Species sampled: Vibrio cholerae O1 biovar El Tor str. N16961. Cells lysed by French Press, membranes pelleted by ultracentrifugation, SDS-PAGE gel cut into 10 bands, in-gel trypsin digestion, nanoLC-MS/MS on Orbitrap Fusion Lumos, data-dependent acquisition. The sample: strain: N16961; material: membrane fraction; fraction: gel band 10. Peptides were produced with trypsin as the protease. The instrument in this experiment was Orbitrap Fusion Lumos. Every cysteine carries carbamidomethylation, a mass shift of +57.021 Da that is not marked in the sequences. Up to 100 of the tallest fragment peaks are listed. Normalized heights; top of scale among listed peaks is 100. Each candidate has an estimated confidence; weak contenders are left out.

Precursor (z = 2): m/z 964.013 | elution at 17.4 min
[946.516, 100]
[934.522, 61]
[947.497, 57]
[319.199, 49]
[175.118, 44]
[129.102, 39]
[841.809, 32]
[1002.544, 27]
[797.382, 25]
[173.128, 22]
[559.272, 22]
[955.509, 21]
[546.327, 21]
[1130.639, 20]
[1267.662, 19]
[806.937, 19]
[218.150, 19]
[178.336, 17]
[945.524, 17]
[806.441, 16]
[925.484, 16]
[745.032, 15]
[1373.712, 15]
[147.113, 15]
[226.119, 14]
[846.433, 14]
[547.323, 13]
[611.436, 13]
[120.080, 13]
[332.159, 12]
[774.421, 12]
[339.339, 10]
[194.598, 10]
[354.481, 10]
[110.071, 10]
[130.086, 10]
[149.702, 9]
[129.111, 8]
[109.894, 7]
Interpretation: SIDKDTHKDILDNITAK 99%
Modifications: none; Formula: C82H139N23O30; Calculated monoisotopic mass: 1926.0058 Da; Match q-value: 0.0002; Source protein: ATP synthase subunit b (atpF, Q9KNH1); Location: 139-155; Taxon: Vibrio cholerae; Order taken from the database: S1-D3, K4-D5, T6-H7, D9-I10, L11-D12, N13-I14
Peak assignments: 147.11: y1 | 218.15: y2 | 319.20: y3 | 546.33: y5 | 774.42: y7 | 1002.54: y9 | 1130.64: y10 | 806.44: y14^2 | 559.27: b5 | 797.38: b7 | 925.48: b8 | 129.10: y1-H2O | 130.09: y1-NH3 | 846.43: b15-H2O^2 | 173.13: a2 | 955.51: precursor-NH3^2 | 110.07: imm H | 806.94: y14^2 M+1